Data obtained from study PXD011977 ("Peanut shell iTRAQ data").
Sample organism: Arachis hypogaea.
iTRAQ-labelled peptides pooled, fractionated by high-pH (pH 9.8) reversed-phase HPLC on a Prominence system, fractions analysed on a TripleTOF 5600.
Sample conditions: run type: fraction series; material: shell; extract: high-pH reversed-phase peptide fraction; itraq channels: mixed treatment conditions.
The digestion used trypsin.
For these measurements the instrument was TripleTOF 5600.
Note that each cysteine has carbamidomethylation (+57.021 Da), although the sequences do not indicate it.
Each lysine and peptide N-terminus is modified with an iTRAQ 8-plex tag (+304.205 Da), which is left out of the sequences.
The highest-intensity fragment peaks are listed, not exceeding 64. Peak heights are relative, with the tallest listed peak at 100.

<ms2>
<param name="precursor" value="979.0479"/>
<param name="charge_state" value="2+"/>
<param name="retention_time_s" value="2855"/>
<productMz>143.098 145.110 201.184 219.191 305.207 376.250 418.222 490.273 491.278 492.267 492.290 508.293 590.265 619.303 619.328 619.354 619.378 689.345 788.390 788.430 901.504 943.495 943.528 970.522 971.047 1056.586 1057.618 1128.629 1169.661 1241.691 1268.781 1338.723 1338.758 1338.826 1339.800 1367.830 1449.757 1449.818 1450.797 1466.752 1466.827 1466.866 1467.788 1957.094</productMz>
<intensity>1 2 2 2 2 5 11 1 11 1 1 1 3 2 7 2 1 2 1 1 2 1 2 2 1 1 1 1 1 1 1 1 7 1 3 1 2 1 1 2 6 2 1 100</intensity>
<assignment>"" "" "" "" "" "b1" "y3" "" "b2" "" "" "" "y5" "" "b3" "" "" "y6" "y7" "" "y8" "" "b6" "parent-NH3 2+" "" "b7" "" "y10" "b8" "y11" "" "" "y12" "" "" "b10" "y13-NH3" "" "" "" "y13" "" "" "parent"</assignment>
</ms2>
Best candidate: ADQPLNILVVGDWGR
Estimated probability: 0.99
Modified residues: only the fixed ones; Molecular formula: C81[13C]7H141N24[15N]O25; Intensity explained: 82%; Bonds covered: 11 of 14; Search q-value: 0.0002; Measured neutral mass: 1956.081 Da